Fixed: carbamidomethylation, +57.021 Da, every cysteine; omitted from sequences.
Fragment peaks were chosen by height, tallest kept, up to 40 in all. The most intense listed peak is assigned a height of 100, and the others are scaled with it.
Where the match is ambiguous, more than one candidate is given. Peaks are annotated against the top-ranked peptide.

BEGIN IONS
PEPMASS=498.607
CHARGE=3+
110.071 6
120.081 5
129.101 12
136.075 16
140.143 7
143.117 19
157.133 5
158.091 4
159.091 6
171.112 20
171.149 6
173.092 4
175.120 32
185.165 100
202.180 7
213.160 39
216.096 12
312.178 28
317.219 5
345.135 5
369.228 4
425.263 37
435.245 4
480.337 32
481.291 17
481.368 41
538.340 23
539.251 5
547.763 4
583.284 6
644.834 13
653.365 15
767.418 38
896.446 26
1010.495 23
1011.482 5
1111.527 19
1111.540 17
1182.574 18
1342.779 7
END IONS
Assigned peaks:
175.12 y1 +R
312.18 y2 +H
425.26 y3 +L
538.34 y4 +I
653.37 y5 +D
767.42 y6 +N
896.45 y7 +E
1010.50 y8 +N
1111.54 y9 +T
1182.57 y10 +A
213.16 b2 +LV
158.09 y1-NH3
547.76 y9-NH3 2+
583.28 y10-NH3 2+
185.17 a2
143.12 int(VA-CO)
171.11 int(VA)
173.09 int(AT)
216.10 int(TN)
110.07 immonium H
Rank 1: LVVATNENDILHR (confidence 99%)
Molecular formula: C64H108N20O21

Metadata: Species sampled: Verticillium dahliae JR2. Conditions of this sample: strain: JR2; material: mycelium; medium: potato dextrose medium; time: 72 h growth; extract: GFP-Trap affinity pull-down. Protein digestion was performed with trypsin. The spectra were recorded on Q Exactive HF. Note that fragments of known charge are reported as if singly charged.